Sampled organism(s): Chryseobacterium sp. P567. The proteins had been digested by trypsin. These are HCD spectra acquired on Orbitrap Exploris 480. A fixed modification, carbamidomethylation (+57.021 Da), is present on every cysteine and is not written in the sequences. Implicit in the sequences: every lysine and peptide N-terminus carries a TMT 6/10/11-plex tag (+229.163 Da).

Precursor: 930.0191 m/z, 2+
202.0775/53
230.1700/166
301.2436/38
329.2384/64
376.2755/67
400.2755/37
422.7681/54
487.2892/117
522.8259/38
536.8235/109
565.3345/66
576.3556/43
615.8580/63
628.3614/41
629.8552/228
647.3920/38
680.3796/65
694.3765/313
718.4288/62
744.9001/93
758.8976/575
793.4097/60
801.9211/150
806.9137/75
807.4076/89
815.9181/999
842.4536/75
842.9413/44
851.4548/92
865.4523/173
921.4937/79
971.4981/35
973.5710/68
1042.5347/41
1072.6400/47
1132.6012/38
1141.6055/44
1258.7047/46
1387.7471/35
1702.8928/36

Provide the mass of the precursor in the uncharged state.
1858.024 Da, found by subtracting 1.00728 from the m/z and multiplying the difference by 2.

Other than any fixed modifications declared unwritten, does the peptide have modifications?
No, none to report.

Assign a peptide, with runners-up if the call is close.
VANNVDEAVAAAEK
ID confidence: very high, 99%

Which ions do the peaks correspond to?
intact tag 230.1700; a1 301.2436; b1 329.2384; y1 376.2755; b2 400.2755; y3 576.3556; b4 628.3614; y4 647.3920; y5 718.4288; b6 842.4536; b7 971.4981; b8 1042.5347; y9 1132.6012; b9 1141.6055

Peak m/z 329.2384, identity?
The ion b1 accounts for m/z 329.2384: the first residue (V), charge 1+.

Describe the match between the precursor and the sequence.
Error in ppm: +1.9 (calculated m/z 930.0174).

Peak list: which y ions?
y1, y3, y4, y5 and y9.

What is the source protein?
Succinate--CoA ligase [ADP-forming] subunit beta (sucC, A0A1N7LNW0, Chryseobacterium gambrini), residues 24 to 37; it is shared, with other genes numbering 1.